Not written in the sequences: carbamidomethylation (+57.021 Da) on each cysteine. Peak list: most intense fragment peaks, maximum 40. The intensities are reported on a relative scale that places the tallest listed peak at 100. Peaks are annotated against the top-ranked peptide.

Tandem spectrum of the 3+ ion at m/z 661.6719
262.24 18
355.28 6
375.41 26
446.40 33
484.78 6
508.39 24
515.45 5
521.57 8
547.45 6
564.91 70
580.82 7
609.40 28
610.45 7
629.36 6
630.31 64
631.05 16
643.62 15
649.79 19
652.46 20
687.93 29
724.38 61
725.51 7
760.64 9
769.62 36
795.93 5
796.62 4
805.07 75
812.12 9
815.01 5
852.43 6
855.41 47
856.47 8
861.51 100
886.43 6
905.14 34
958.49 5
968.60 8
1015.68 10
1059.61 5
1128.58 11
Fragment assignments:
y2 +SR: 262.24
y3 +I: 375.41
y4 +A: 446.40
y5 +Y: 609.40
y6 +D: 724.38
y7 +M: 855.41
y8 +L: 968.60
y8++: 484.78
y14++: 815.01
b3 +VVR: 355.28
b8: 886.43
b9 +E: 1015.68
b9++: 508.39
b10 +L: 1128.58
b10++: 564.91
b11++ +M: 630.31
b13++ +DY: 769.62
b14++ +A: 805.07
b15++ +I: 861.51
b16++ +S: 905.14
b13-H2O++: 760.64
b14-H2O++: 795.93
b15-H2O++: 852.43
y6 M+1: 725.51
y7 M+1: 856.47
Leading candidate: VVRPGTFEELMDYAISR, 0.99
Modified residues: none; Molecular formula: C88H139N23O27S; Calculated mass: 1981.9931 Da; Precursor error: +0.4 ppm; Matched intensity: 81%; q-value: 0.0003; Species: Oryza sativa; Residues whose order the peaks leave open: V1-R3, P4-E8

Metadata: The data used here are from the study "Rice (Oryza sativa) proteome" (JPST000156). Sample from Oryza sativa. Cleaved with trypsin. Measurements were performed with LTQ Orbitrap as the instrument. Fragment tolerance: 0.5 m/z.